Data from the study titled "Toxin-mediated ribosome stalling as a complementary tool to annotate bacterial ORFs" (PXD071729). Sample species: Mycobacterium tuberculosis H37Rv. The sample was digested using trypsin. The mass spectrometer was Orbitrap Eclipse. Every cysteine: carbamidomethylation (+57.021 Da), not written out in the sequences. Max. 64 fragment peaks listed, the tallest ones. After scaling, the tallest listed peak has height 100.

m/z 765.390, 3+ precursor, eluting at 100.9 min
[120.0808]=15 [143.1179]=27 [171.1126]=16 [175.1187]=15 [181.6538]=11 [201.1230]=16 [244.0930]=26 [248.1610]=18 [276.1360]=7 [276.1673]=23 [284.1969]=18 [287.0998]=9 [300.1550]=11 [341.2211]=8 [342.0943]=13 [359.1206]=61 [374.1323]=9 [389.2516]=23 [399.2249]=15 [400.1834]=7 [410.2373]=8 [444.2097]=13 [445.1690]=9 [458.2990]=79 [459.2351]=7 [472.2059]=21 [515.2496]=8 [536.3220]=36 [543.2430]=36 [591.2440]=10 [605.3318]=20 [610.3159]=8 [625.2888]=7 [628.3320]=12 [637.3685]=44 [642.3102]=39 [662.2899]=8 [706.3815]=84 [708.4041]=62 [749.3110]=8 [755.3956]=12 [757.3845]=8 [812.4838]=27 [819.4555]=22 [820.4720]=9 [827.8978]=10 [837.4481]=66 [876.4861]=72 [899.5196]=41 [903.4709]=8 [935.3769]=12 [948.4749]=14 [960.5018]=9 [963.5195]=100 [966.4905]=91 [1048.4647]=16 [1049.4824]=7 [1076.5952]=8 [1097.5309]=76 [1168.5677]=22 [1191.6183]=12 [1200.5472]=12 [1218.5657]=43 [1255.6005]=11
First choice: GLIGTDAFQEADISGITM(+15.99)PITK, probability 99%
Mods: oxidation on M18
Elemental formula: C100H164N24O35S
Theoretical neutral mass: 2293.1512 Da
Explained intensity: 43%
Protein: Acetolactate synthase large subunit IlvB1 (ilvB1, P9WG41)
Taxon: Mycobacterium tuberculosis
Neutral mass: 2293.148 Da
Peak identities:
120.0808 immonium F
143.1179 a2
171.1126 b2
248.1610 y2
284.1969 b3
300.1550 internal ADI
341.2211 b4
410.2373 y7^2
458.2990 y4
605.3318 y5
610.3159 b7-18
628.3320 b7
706.3815 y6
757.3845 b8-18
812.4838 y8-64
819.4555 y7
876.4861 y8
899.5196 y9-64
903.4709 b9
963.5195 y9
1076.5952 y10
1191.6183 y11
1200.5472 b12-18
1218.5657 b12
Probably co-isolated: DQDIAVIGGGDSAMEEATFLTR, charge 3, m/z 766.03; its peaks: y1 175.1187, b2 244.0930, y2 276.1673, b3 359.1206, y3 389.2516, b4 472.2059, y4 536.3220, b5 543.2430, y5 637.3685, b6 642.3102, y6 708.4041, b7 755.3956, y7 837.4481, y8 966.4905, y9 1097.5309, y10 1168.5677, y11 1255.6005